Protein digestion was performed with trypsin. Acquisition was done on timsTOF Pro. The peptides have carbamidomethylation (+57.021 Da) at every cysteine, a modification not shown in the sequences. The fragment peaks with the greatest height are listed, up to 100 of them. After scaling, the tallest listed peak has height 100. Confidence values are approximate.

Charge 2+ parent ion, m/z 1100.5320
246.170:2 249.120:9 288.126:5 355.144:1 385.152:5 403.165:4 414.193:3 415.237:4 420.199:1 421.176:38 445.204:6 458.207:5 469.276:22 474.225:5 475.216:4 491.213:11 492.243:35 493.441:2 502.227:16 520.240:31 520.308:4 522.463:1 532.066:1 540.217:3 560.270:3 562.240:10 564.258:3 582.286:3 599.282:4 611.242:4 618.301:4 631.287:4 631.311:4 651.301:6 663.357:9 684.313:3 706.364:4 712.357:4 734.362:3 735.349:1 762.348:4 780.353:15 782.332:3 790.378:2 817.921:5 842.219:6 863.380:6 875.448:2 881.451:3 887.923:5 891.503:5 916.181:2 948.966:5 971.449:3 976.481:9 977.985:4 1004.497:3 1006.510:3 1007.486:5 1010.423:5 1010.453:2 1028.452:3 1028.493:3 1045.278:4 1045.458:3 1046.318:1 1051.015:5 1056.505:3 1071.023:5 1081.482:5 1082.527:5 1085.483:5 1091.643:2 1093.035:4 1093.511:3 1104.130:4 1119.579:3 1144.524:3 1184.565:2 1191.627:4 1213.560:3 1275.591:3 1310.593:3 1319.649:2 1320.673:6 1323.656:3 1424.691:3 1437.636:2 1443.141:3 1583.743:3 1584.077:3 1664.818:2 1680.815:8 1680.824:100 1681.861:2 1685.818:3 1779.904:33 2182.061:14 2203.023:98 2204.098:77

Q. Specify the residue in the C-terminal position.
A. Lysine, i.e. K.

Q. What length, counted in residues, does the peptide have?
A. Residue count: 20.

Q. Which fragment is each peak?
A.
| m/z | ion |
|---|---|
| 469.276 | y4+ |
| 663.357 | y6+ |
| 1006.510 | y9+ |
| 1119.579 | y10+ |
| 1319.649 | y12+ |
| 1583.743 | y14+ |
| 1680.824 | y15+ |
| 1779.904 | y16+ |
| 976.481 | y18++ |
| 249.120 | b2+ |
| 421.176 | b4+ |
| 520.240 | b5+ |
| 780.353 | b7+ |
| 1010.453 | b9+ |
| 1081.482 | b10+ |
| 881.451 | y16-H2O++ |
| 403.165 | b4-H2O+ |
| 502.227 | b5-H2O+ |
| 599.282 | b6-H2O+ |
| 762.348 | b7-H2O+ |
| 863.380 | b8-H2O+ |
| 492.243 | a5+ |
| 420.199 | int. GHPQ |
| 475.216 | int. DVPY |
| 491.213 | int. PYTE |

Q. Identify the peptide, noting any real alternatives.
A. TFGDVPYTEALDIDGHPQPK [99%]

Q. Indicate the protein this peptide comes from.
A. RagB/SusD domain protein (Fjoh_0404, A5FMX2), residues 148 to 167.

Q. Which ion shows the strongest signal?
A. m/z 1680.824 is due to y15+, that is, the last 15 residues (PYTEALDIDGHPQPK), charge 1+.

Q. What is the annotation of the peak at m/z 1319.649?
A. Ion: y12+. m/z: 1319.649. Corresponds to the last 12 residues (EALDIDGHPQPK), charge 1+.